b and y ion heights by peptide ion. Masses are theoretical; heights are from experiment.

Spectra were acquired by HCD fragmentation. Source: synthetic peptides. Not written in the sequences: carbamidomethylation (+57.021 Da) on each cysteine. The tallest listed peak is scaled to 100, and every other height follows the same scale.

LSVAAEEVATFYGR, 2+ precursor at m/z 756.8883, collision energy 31
175.119 9 y1
201.123 25 b2
232.140 14 y2
300.192 15 b3
371.229 15 b4
395.204 17 y3
442.266 4 b5
542.272 20 y4
643.320 45 y5
700.346 5 y13(2+)
700.351 5 b7
714.357 91 y6
799.420 1 b8
813.425 71 y7
942.468 80 y8
1071.510 91 y9
1142.548 100 y10
1213.585 82 y11
1312.653 13 y12
1399.685 5 y13

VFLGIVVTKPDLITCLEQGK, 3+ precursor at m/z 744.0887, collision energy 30
147.113 14 y1
204.134 14 y2
247.144 100 b2
332.193 15 y3
360.228 12 b3
417.250 29 b4
461.235 9 y4
530.334 17 b5
574.320 12 y5
629.402 4 b6
637.326 7 y11(2+)
701.374 18 y12(2+)
734.350 15 y6
751.898 17 y13(2+)
801.432 29 y14(2+)
835.398 34 y7
850.966 63 y15(2+)
907.508 12 y16(2+)
936.019 59 y17(2+)
948.482 11 y8
992.561 46 y18(2+)
1061.566 8 y9
1176.593 5 y10
1273.646 74 y11
1401.741 6 y12
1502.788 8 y13
1601.857 5 y14

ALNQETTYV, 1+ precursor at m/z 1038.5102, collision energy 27
299.171 12 b3
427.230 39 b4
483.245 14 y4
556.273 96 b5
612.288 16 y5
657.320 48 b6
740.346 100 y6
758.368 43 b7
921.431 46 b8

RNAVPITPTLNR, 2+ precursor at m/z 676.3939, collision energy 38
175.119 71 y1
271.151 8 b2
289.162 8 y2
342.188 14 b3
376.724 4 b7(2+)
402.246 6 y3
441.257 39 b4
600.346 23 y5
651.394 22 b6
701.394 13 y6
752.441 47 b7
814.478 6 y7
911.531 100 y8
950.542 16 b9
1010.599 12 y9
1063.626 7 b10
1081.636 19 y10
1177.669 14 b11
1195.679 34 y11

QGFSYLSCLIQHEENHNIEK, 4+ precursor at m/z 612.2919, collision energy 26
147.113 4 y1
333.156 3 b3
501.923 4 y12(3+)
503.282 3 y4
555.267 36 y13(3+)
575.268 15 y9(2+)
583.251 5 b5
584.277 48 y14(3+)
621.972 67 y15(3+)
639.297 13 y10(2+)
676.327 14 y16(3+)
695.839 41 y11(2+)
696.335 20 b6
705.337 17 y17(3+)
752.381 47 y12(2+)
754.384 3 y6
773.367 3 y19(3+)
832.396 54 y13(2+)
875.912 100 y14(2+)
932.455 28 y15(2+)

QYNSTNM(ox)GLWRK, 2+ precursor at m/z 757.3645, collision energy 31
147.113 39 y1
292.129 71 b2
303.214 71 y2
406.172 36 b3
489.293 52 y3
554.782 26 y9(2+)
602.377 20 y4
611.803 57 y10(2+)
659.399 77 y5
684.312 68 b11(2+)
693.335 65 y11(2+)
806.434 36 y6
920.477 64 y7
1021.525 40 y8
1108.557 64 y9
1222.600 100 y10

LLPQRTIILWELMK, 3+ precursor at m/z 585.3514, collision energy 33
147.113 24 y1
227.175 18 b2
278.153 12 y2
355.221 18 b6(2+)
391.237 9 y3
411.763 5 b7(2+)
520.280 9 y4
651.884 3 y10(2+)
706.359 18 y5
709.436 11 b6
715.913 5 y11(2+)
764.439 100 y12(2+)
819.443 12 y6
820.981 2 y13(2+)
822.520 12 b7
932.527 5 y7